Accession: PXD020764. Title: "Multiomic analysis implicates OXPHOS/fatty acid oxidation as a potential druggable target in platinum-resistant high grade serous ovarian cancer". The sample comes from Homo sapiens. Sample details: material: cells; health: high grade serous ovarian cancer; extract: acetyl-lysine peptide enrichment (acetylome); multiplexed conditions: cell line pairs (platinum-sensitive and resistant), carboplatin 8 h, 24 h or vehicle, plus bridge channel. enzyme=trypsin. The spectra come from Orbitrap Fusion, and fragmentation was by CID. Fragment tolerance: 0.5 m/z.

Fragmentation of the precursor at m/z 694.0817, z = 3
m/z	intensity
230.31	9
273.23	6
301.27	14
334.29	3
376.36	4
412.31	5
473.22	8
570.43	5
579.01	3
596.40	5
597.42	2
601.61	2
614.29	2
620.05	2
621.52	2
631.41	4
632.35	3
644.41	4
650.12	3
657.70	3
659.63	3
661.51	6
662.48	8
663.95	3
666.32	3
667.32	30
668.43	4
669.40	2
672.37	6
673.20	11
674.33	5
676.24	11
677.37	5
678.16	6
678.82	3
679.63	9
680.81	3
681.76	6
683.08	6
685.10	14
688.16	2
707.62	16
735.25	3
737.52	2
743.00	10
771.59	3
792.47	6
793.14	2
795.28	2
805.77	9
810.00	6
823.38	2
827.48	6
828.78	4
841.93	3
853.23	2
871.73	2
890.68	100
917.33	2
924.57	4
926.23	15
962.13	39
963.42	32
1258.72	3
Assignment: [TMT6plex]-APVVTGK[Acetyl]FGERPPPK[TMT6plex]
P(correct): 99%
Mods: a TMT 6/10/11-plex tag on the N-terminus, acetylation on K7 and a TMT 6/10/11-plex tag on K15
Share of listed intensity explained: 42%
Backbone bonds with an ion: 10 of 14
Precursor neutral mass: 2079.223 Da
Stretches of unproven order: T5-G6, F8-E10
Fragment matches:
301.27 b1
376.36 y1
473.22 y2
579.01 y8++
596.40 b4
597.42 b4 isotope
663.95 y9++
667.32 y4
668.43 y4 isotope
707.62 b11++
743.00 y11++
792.47 y12++
823.38 y5
841.93 y13++
890.68 y14++
924.57 b7